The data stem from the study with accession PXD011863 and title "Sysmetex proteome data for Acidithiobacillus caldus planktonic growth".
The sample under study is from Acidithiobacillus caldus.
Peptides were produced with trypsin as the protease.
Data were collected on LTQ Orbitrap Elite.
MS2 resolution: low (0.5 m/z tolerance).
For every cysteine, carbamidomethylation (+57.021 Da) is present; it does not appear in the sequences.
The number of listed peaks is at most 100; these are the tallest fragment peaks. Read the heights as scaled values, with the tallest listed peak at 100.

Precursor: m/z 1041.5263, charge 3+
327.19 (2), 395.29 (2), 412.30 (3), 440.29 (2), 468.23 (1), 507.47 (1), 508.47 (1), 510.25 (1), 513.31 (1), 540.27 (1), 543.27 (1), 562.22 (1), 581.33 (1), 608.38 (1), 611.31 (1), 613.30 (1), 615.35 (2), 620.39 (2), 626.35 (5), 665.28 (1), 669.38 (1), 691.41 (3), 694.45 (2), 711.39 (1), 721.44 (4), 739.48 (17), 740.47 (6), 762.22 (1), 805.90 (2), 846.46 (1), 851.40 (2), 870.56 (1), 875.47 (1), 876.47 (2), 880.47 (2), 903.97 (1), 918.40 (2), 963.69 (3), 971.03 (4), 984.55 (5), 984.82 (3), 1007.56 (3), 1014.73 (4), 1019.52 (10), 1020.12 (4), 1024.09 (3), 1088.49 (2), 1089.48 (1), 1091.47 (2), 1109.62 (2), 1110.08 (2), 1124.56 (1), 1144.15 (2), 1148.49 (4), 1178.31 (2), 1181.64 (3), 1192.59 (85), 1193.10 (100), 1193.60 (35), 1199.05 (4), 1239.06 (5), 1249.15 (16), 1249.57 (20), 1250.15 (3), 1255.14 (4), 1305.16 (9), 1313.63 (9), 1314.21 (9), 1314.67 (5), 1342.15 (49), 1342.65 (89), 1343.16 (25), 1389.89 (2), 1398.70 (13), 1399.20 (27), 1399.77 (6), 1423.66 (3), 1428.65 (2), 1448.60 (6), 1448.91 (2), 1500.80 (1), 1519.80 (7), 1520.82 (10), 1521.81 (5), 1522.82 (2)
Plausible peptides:
  AAALLGELPSWDATSLHDALQSLAAAESEGK (prob. 90%)
Modified residues: none; Molecular formula: C136H216N36O48; Monoisotopic mass: 3121.5568 Da; Precursor mass error: +0.1 ppm; Share of listed intensity explained: 31%; Bond coverage: 7 of 30; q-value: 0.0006; Neutral mass: 3121.557 Da; Residues whose order the peaks leave open: A1-L4, P9-W11, D12-A24, A25-K31
Ion assignments: 412.30 is a5 | 626.35 is b7 | 691.41 is y7 | 721.44 is b8-H2O | 739.48 is b8 | 740.47 is b8 13C | 1007.56 is y20^2 | 1192.59 is y23^2 | 1249.57 is y24^2 | 1313.63 is y25^2 | 1342.15 is y26^2 | 1398.70 is y27^2